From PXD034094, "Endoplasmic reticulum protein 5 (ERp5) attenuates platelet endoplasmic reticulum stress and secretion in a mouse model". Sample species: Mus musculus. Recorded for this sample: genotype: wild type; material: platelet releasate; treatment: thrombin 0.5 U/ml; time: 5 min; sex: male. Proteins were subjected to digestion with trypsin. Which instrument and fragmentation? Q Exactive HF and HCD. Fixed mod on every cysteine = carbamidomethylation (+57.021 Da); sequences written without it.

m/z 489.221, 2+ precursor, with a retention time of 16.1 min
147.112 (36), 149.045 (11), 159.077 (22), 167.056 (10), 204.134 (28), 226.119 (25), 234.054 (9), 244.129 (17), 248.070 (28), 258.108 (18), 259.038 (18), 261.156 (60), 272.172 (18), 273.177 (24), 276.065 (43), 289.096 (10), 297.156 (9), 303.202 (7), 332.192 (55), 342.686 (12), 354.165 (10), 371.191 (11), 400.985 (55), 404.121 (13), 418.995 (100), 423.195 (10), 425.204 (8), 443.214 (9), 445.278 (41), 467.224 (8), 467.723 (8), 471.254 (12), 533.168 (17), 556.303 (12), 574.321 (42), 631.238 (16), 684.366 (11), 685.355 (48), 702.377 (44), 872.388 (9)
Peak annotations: 147.112 is y1 +K, 261.156 is y2 +N, 332.192 is y3 +A, 445.278 is y4 +I, 574.321 is y5 +E, 702.377 is y6 +Q, 276.065 is b2 +DC, 404.121 is b3 +Q, 533.168 is b4 +E, 244.129 is y2-NH3, 684.366 is y6-H2O, 685.355 is y6-NH3, 342.686 is y6-H2O++, 423.195 is y7-NH3++, 248.070 is a2, 258.108 is internal QE, 289.096 is internal CQ, 371.191 is internal QEI
ID: DCQEIANK
Reliability: confident, 99%
Mods: only the fixed ones; Calculated monoisotopic mass: 976.4284 Da; Share of listed intensity explained: 55%; Backbone bonds with an ion: 6 of 7; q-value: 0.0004; Neutral mass: 976.427 Da; Order not shown by the fragments: D1-C2